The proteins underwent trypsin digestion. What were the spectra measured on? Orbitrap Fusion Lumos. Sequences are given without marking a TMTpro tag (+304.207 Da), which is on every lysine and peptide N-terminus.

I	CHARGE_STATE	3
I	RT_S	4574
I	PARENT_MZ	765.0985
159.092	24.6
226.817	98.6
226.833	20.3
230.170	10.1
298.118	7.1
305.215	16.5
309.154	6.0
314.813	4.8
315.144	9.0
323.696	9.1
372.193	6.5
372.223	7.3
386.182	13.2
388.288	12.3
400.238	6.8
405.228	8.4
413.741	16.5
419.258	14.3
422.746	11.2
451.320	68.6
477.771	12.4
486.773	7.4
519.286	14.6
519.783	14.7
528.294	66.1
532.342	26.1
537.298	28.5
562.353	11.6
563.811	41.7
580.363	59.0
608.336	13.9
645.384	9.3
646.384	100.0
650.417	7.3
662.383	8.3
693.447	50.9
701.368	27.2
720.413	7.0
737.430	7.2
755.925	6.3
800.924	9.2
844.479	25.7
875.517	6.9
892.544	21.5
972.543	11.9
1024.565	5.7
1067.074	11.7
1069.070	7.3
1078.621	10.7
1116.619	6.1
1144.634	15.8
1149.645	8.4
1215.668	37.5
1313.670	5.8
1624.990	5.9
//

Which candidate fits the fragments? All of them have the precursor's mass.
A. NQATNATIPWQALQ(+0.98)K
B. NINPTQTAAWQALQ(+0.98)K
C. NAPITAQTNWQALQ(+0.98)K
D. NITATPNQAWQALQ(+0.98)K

Choice B, NINPTQTAAWQALQ(+0.98)K. How many b and y ions match? 7 for A, 12 for B, 7 for C and 10 for D.

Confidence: 0.99
Annotated peaks:
159.092: immonium W
305.215: whole tag
315.144: int(WQ)
386.182: int(AWQ)
419.258: b1
451.320: y1
532.342: b2
562.353: y2-H2O
580.363: y2
646.384: b3
693.447: y3
844.479: b5
875.517: y5-NH3
892.544: y5
972.543: b6
1078.621: y6
1144.634: b8
1215.668: b9